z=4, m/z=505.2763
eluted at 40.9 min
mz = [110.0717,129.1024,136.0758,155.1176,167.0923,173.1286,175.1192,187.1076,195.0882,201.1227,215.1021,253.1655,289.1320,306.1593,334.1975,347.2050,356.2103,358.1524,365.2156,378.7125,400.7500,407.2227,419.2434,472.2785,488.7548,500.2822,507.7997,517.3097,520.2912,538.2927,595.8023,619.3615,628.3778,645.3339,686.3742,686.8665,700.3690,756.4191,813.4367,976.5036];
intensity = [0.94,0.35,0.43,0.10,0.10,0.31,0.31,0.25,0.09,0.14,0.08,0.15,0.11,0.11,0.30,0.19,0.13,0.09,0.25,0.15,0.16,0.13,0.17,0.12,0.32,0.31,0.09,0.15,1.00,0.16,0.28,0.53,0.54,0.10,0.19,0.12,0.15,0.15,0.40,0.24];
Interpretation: IRTEKTVDVYGHVTLMR
Assignment confidence: 0.99
PTMs: none
Theoretical neutral mass: 2017.0779 Da
Share of listed intensity explained: 82%
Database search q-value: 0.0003
Neutral mass: 2017.076 Da
Fragment ions: 110.0717 -> H immonium, 136.0758 -> Y immonium, 167.0923 -> int. GH-CO, 173.1286 -> int. TV-CO, 175.1192 -> y1, 187.1076 -> int. VD-CO, 195.0882 -> int. GH, 201.1227 -> int. TV, 215.1021 -> int. VD, 253.1655 -> b2-NH3, 289.1320 -> y2-NH3, 306.1593 -> y2, 356.2103 -> b6-H2O 2+, 358.1524 -> int. YGH, 365.2156 -> b6 2+, 378.7125 -> y6 2+, 407.2227 -> y7 2+, 419.2434 -> y3, 488.7548 -> y8 2+, 500.2822 -> b4, 520.2912 -> y4, 538.2927 -> y9 2+, 595.8023 -> y10 2+, 619.3615 -> y5, 628.3778 -> b5, 645.3339 -> y11 2+, 700.3690 -> b12 2+, 756.4191 -> y6, 813.4367 -> y7, 976.5036 -> y8

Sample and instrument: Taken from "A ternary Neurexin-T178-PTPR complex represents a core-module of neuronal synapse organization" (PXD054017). Organisms in this study: Mus musculus and Rattus norvegicus. Enzymatic digestion was performed using trypsin.